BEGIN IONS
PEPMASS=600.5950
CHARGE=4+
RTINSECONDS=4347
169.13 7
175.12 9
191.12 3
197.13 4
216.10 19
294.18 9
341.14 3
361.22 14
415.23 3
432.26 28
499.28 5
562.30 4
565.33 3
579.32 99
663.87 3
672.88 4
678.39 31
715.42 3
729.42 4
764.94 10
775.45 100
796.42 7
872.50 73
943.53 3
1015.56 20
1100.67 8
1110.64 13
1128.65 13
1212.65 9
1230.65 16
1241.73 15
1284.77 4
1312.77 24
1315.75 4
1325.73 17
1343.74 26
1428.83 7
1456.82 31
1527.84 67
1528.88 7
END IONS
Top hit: TNPDLVRPHLSLLAPPVFASVR, probability 99%
PTMs: none; Bonds covered: 12 of 21; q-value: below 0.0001; Protein match: eIF-2-alpha kinase activator GCN1 (SMACR_07644, A0A8S8ZWV6); Order taken from the database: T1-N2, P3-R7, P8-S11, S20-V21
Fragment annotation: 169.13 [PV-CO internal]; 175.12 [y(1)]; 197.13 [PV internal]; 216.10 [b(2)]; 294.18 [PPV internal]; 361.22 [y(3)]; 415.23 [y(4)-NH3]; 432.26 [y(4)]; 562.30 [y(5)-NH3]; 579.32 [y(5)]; 678.39 [y(6)]; 775.45 [y(7)]; 796.42 [b(7)]; 872.50 [y(8)]; 943.53 [y(9)]; 1212.65 [b(11)-H2O]; 1230.65 [b(11)]; 1315.75 [a(12)]; 1325.73 [b(12)-H2O]; 1343.74 [b(12)]; 1428.83 [a(13)]; 1456.82 [b(13)]; 1527.84 [b(14)]

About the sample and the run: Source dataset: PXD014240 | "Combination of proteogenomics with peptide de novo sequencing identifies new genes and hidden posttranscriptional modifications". Organism(s): Sordaria macrospora. Sample conditions: strain: R19027 (wild type); genotype: wild type; genome: PRJNA391581; material: mycelium; time: 7 days; medium: BMM liquid medium; method: trypsin digestion, pH 8. The proteins were cleaved with trypsin.